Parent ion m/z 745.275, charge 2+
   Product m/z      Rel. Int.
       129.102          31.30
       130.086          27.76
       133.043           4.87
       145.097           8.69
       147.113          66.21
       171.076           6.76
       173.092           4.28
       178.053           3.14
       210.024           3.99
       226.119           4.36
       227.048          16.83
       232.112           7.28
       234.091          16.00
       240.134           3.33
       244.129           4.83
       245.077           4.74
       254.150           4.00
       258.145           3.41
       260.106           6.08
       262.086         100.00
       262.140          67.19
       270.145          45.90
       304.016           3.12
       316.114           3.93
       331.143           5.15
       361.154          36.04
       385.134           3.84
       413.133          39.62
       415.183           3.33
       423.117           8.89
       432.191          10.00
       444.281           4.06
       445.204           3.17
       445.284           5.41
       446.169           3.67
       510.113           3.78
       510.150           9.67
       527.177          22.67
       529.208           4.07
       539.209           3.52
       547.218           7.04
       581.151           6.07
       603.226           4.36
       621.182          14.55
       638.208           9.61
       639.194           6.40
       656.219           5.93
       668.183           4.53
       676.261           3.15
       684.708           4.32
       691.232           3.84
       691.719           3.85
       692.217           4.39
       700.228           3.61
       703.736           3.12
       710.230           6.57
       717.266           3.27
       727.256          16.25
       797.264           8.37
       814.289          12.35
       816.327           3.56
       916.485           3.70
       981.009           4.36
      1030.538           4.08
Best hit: TC[Carbamidomethyl]VADESAENC[Trioxidation]DK (90%)
Chemical formula: C54H88N16O29S2; Theoretical neutral mass: 1488.5345 Da; Matched intensity: 73%; Bonds covered: 11 of 12; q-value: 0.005; Measured neutral mass: 1488.535 Da; Order not shown by the fragments: T1-C2
Ion assignments:
mz,ion
147.113,y1
262.140,y2
413.133,y3
527.177,y4
656.219,y5
727.256,y6
814.289,y7
262.086,b2
361.154,b3
432.191,b4
547.218,b5
676.261,b6
129.102,y1-H2O
130.086,y1-NH3
244.129,y2-H2O
510.150,y4-NH3
638.208,y5-H2O
639.194,y5-NH3
710.230,y6-NH3
797.264,y7-NH3
529.208,b5-H2O
234.091,a2
232.112,int C[Carbamidomethyl]V-CO
245.077,int DE
260.106,int C[Carbamidomethyl]V
316.114,int ADE
331.143,int C[Carbamidomethyl]VA
415.183,int VADE
446.169,int C[Carbamidomethyl]VAD
510.113,int ENC[Trioxidation]D
133.043,imm(C(cam))

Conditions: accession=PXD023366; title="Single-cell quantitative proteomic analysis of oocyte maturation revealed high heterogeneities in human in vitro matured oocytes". The sample was taken from Homo sapiens. Sample conditions: material: oocyte (single cell); time: metaphase II; treatment: in vitro maturation. Enzyme used for proteolysis: trypsin. Spectra from Q Exactive HF, fragmentation method HCD.